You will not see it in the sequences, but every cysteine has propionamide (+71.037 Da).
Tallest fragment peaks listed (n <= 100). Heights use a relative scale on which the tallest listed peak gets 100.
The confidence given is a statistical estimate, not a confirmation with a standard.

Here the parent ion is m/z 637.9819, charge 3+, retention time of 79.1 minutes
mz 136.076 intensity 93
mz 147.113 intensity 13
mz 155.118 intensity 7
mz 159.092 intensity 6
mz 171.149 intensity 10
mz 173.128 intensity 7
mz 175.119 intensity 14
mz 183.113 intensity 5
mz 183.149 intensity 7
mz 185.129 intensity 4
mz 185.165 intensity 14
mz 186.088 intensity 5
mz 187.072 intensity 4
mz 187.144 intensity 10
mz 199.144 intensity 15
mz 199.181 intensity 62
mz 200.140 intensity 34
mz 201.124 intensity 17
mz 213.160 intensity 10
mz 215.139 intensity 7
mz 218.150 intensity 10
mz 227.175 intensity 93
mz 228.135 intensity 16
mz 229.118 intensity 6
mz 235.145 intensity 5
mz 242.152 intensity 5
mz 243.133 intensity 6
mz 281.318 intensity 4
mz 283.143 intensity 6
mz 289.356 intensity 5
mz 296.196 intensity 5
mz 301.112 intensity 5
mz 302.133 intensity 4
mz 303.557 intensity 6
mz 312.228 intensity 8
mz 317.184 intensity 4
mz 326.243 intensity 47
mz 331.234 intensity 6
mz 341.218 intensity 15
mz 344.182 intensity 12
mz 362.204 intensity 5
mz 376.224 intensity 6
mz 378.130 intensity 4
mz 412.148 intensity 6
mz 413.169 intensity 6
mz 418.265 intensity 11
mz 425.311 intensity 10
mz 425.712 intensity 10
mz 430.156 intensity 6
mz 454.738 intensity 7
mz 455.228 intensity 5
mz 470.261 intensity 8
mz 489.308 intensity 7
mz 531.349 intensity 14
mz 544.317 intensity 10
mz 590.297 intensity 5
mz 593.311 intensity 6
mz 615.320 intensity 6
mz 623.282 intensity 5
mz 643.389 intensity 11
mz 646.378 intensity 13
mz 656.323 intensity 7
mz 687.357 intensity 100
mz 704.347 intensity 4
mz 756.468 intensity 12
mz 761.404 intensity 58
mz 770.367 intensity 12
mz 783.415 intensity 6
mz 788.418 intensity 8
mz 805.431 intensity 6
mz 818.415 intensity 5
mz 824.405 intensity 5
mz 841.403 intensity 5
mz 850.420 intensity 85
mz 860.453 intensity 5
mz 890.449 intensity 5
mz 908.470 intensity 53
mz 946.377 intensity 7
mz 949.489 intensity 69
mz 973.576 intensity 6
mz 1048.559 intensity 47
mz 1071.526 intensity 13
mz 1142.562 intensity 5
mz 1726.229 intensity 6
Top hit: NLLEGQDAYFN(deam)DLSLAK
Confidence: 99%
PTMs: deamidation on N11; Elemental formula: C85H130N20O30; Calculated mass: 1910.9262 Da; Precursor error: -1.2 ppm; Protein: Keratin, type I cytoskeletal 19 (KRT19, P08728); Protein positions: 381-397; Taxon: Bos taurus; Measured neutral mass: 1910.924 Da
Labelled peaks:
imm. Y: 136.076
y(7): 761.404
y(8): 908.470
a(2): 200.140
y(2)-NH3: 201.124
b(2): 228.135
b(3): 341.218
y(5): 531.349
y(9): 1071.526
y(6): 646.378
y(1): 147.113
b(7): 770.367
y(4): 418.265
y(2): 218.150
b(4): 470.261
y(8) 2+: 454.738
y(3): 331.234
internal-EGQD: 430.156
y(10): 1142.562
b(8): 841.403
internal-GQD: 301.112
internal-FN(deam)D: 378.130

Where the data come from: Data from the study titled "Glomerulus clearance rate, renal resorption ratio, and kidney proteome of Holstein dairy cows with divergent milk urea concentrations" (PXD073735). Taxonomy: Bos taurus. Protease for the digest: trypsin. The peptides were measured on Q Exactive HF.